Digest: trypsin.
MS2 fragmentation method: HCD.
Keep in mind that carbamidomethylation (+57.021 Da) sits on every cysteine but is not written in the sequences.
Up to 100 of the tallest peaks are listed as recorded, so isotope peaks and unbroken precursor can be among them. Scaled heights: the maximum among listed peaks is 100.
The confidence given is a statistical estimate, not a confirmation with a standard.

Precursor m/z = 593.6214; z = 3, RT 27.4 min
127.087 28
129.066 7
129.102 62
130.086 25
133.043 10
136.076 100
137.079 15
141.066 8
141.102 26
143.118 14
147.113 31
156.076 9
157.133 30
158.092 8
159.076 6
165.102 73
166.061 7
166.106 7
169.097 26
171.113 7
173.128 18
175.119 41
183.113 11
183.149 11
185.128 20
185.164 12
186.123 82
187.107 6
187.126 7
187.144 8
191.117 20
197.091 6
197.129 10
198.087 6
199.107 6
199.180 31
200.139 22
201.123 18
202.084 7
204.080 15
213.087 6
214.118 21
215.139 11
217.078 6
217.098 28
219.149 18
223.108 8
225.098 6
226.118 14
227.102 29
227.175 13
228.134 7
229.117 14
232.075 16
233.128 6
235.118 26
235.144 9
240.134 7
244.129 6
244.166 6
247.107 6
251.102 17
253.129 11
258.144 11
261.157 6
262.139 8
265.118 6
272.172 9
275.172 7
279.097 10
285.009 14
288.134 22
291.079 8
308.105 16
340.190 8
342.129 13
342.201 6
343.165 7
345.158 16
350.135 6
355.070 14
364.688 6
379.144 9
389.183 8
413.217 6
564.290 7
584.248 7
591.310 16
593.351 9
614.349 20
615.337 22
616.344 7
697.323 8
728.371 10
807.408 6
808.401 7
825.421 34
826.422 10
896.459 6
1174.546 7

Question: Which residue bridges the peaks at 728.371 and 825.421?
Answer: The gap amounts to 97.050; the matching residue is proline (P) at residue mass 97.053.

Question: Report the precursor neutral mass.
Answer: 1777.842 Da, i.e. (m/z − 1.00728) × 3.

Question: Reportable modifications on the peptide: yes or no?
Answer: No, none to report.

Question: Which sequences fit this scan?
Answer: FCALIDYAPHSNKDK - almost certain

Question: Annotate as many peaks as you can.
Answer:
m/z 136.08: Y immonium
m/z 129.10: y1-H2O
m/z 825.42: y7
m/z 147.11: y1
m/z 130.09: y1-NH3
m/z 308.11: b2
m/z 591.31: y5
m/z 137.08: Y immonium 13C
m/z 728.37: y6
m/z 826.42: y7 13C
m/z 133.04: C(cam) immonium
m/z 379.14: b3
m/z 262.14: y2
m/z 1174.55: y10
m/z 808.40: y7-NH3
m/z 187.11: y3-NH3^2
m/z 896.46: y8
m/z 807.41: y7-H2O
m/z 364.69: y6^2
m/z 413.22: y7^2
m/z 244.13: y2-H2O

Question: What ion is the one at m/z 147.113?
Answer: The m/z 147.113 peak is y1, meaning the last residue (K), charge 1+.